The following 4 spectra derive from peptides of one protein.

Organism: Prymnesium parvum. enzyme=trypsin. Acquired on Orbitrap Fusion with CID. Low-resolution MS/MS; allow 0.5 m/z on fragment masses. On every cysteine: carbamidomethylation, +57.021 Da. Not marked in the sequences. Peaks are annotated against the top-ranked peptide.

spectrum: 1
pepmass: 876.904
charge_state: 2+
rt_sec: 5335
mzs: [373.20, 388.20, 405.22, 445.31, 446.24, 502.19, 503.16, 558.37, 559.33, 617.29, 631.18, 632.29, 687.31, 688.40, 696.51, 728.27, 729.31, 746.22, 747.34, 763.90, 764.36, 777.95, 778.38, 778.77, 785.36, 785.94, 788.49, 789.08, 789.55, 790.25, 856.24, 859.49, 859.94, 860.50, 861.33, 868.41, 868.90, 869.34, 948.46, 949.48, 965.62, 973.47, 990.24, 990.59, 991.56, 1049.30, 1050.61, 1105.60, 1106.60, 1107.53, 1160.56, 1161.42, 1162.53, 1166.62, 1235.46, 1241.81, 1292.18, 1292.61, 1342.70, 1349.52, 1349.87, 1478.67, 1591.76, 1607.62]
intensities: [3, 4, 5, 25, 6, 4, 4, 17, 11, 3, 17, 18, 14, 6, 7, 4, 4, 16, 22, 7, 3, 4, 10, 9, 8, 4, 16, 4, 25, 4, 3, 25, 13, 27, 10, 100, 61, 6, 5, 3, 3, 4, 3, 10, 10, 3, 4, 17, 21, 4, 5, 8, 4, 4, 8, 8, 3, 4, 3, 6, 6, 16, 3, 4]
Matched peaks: 405.22 = b3, 445.31 = y4, 446.24 = y4 iso1, 502.19 = b4-NH3, 558.37 = y5, 631.18 = b5-NH3, 687.31 = y6, 688.40 = y6 iso1, 746.22 = b6-NH3, 788.49 = y7, 859.49 = y8, 948.46 = b8-NH3, 949.48 = b8-NH3 iso1, 973.47 = y9-NH3, 990.59 = y9, 1105.60 = y10
Proposed peptide: QFENEDMATELGQLK, probability 99%

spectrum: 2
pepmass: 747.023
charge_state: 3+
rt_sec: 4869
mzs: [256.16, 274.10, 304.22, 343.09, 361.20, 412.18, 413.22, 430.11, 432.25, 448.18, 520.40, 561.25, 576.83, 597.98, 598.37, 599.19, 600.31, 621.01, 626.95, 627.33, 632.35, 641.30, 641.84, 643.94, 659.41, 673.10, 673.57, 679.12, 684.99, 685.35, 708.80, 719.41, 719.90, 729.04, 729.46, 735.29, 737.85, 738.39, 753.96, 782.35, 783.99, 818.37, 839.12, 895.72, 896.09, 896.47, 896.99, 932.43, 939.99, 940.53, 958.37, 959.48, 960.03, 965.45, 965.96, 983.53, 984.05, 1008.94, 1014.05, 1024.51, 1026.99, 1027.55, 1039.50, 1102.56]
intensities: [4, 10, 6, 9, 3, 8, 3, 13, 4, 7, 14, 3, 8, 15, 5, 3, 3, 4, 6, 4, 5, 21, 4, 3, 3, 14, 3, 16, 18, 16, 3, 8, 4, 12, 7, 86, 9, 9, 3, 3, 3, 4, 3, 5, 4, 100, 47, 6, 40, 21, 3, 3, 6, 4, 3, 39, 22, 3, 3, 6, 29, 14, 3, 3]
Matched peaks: 274.10 = y2 or b3, 343.09 = b4-H2O, 361.20 = b4, 430.11 = b5-H2O or b9^2+, 448.18 = b5, 520.40 = y9^2+, 576.83 = y10^2+, 597.98 = y16^3+, 641.30 = y11^2+, 673.10 = b7, 684.99 = y19^3+, 719.41 = y13^2+, 783.99 = y14^2+, 896.47 = y16^2+, 939.99 = y17^2+, 958.37 = b10, 983.53 = y18^2+ or b19^2+, 1026.99 = y19^2+, 1039.50 = y9
Proposed peptide: DASSSPQEGVEIPLHETMGVR, probability 99%

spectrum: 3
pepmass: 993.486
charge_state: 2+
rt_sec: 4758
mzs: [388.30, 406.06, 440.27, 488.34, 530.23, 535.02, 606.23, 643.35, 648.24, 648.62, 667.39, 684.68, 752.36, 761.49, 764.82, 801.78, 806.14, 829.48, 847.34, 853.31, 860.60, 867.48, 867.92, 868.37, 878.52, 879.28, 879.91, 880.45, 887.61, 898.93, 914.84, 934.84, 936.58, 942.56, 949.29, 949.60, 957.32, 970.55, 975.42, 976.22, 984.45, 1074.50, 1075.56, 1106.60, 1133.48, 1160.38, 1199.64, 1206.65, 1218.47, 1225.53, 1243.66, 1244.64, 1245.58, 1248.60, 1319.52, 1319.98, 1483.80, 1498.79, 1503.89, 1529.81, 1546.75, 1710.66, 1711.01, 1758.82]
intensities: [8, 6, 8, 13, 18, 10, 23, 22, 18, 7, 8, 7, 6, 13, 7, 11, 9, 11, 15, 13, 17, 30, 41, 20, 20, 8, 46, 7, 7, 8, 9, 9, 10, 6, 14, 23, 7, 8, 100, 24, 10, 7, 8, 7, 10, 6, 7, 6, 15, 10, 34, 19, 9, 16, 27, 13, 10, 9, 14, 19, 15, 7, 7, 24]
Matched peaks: 440.27 = b4, 488.34 = y4, 648.24 = y5, 667.39 = b7, 761.49 = y6, 764.82 = y14-H2O^2+, 853.31 = b9, 860.60 = y7, 879.91 = y16^2+, 984.45 = precursor-H2O^2+, 1133.48 = y9, 1225.53 = b12, 1248.60 = y10, 1319.52 = y11, 1498.79 = b14, 1529.81 = y14-NH3, 1546.75 = y14, 1711.01 = b16, 1758.82 = y16
Proposed peptide: VKPDGAVADSWVLCPDTR, probability 99%

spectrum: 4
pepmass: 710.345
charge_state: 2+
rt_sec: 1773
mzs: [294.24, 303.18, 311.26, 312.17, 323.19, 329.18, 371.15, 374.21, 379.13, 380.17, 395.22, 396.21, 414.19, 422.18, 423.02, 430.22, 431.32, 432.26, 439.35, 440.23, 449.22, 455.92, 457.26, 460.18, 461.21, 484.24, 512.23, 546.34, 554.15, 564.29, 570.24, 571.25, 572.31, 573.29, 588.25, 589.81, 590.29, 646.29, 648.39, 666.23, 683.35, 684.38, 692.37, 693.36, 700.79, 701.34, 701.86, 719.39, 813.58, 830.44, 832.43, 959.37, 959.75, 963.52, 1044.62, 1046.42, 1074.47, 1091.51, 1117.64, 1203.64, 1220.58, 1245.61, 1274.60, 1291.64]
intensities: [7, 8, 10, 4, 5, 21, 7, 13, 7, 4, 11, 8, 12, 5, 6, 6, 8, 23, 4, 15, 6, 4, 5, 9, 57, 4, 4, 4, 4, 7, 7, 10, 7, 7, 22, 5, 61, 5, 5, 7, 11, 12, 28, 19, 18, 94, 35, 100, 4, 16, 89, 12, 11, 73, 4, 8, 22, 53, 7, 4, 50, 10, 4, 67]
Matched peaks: 303.18 = y2, 311.26 = b3-H2O, 329.18 = b3, 374.21 = y3, 439.35 = b4-H2O, 440.23 = b4-NH3, 457.26 = b4, 461.21 = y4, 546.34 = y9^2+, 570.24 = b5-H2O, 571.25 = b5-NH3, 588.25 = b5, 590.29 = y5, 646.29 = y11^2+, 683.35 = b6-H2O, 684.38 = b6-NH3, 719.39 = y6, 830.44 = b7, 832.43 = y7, 959.37 = b8, 963.52 = y8, 1046.42 = b9, 1074.47 = y9-NH3, 1091.51 = y9, 1117.64 = b10, 1203.64 = y10-NH3, 1220.58 = y10, 1245.61 = b11, 1274.60 = y11-NH3, 1291.64 = y11
Proposed peptide: KAEQMIEESAQR, probability 99%

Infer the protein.
Calmodulin (AB1Y20_022751, A0AB34JJV4).